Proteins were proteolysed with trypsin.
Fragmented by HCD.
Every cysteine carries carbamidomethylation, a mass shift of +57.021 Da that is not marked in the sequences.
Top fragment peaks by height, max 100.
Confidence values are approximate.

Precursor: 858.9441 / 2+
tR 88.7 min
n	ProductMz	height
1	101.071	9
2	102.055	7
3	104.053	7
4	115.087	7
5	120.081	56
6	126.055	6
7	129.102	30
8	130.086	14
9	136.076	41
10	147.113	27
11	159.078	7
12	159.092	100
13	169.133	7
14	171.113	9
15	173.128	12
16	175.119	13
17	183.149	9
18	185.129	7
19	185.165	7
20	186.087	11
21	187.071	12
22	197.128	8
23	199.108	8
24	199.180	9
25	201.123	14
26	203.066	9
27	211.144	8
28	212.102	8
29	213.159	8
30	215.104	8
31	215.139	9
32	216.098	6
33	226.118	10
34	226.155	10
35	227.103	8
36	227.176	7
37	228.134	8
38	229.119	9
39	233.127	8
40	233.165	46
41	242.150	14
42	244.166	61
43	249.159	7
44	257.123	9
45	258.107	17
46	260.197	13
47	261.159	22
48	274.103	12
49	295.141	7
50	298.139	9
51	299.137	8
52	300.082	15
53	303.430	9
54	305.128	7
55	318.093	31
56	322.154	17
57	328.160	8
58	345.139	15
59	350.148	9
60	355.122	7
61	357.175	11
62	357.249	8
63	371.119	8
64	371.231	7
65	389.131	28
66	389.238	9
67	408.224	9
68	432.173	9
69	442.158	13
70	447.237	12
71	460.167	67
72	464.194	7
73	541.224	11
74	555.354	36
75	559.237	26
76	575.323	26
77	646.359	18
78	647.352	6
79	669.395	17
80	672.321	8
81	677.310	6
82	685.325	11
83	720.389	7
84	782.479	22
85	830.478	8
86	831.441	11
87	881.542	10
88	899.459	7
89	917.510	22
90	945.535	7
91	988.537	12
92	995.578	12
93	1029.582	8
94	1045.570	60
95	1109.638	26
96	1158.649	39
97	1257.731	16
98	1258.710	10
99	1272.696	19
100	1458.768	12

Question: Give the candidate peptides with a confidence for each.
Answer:
- DSDAAVLGASALAWELK	0.99

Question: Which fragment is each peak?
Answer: 102.055 (E immonium) | 129.102 (y1-H2O) | 130.086 (y1-NH3) | 147.113 (y1) | 159.092 (W immonium) | 203.066 (b2) | 216.098 (int GAS) | 242.150 (int AAV) | 258.107 (int DAA) | 260.197 (y2) | 274.103 (int SDA) | 300.082 (b3-H2O) | 318.093 (b3) | 345.139 (int SDAA) | 357.175 (int DAAV) | 371.119 (b4-H2O) | 371.231 (y3-H2O) | 389.131 (b4) | 389.238 (y3) | 432.173 (a5) | 442.158 (b5-H2O) | 460.167 (b5) | 541.224 (b6-H2O) | 559.237 (b6) | 575.323 (y4) | 646.359 (y5) | 672.321 (b7) | 830.478 (y7) | 917.510 (y8) | 988.537 (y9) | 1045.570 (y10) | 1158.649 (y11) | 1257.731 (y12)

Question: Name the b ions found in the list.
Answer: b2, b3, b4, b5, b6 and b7.

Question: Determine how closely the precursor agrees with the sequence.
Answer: The error is +0.4 ppm relative to the theoretical m/z of 858.9438.

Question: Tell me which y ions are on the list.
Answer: y1, y2, y3, y4, y5, y7, y8, y9, y10, y11 and y12.

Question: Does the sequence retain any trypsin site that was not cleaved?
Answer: No, none.